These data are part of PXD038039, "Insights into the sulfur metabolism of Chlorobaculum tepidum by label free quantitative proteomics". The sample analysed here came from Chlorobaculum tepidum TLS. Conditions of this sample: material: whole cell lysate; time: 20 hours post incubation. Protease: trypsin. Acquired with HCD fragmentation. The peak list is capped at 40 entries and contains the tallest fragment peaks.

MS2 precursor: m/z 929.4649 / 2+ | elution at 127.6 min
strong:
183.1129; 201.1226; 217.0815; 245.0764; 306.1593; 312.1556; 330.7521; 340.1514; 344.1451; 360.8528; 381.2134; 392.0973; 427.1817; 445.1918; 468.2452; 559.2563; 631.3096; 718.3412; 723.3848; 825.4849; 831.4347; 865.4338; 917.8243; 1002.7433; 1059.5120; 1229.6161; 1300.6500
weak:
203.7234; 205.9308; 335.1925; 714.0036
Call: DEVTIAGLNNISYSYAK
Assignment confidence: firm
PTMs: none | Molecular formula: C82H128N20O29 | Explained intensity: 66% | Cleavages seen: 10 of 16 | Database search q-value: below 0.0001 | From protein: GTP pyrophosphokinase (relA, Q8KC80) | Organism: Chlorobaculum tepidum | Observed mass: 1856.915 Da
Ion assignments:
201.1226 y2-NH3
217.0815 a2
245.0764 b2
344.1451 b3
381.2134 y3
427.1817 b4-H2O
445.1918 b4
468.2452 y4
631.3096 y5
718.3412 y6
1059.5120 y9
1229.6161 y11
1300.6500 y12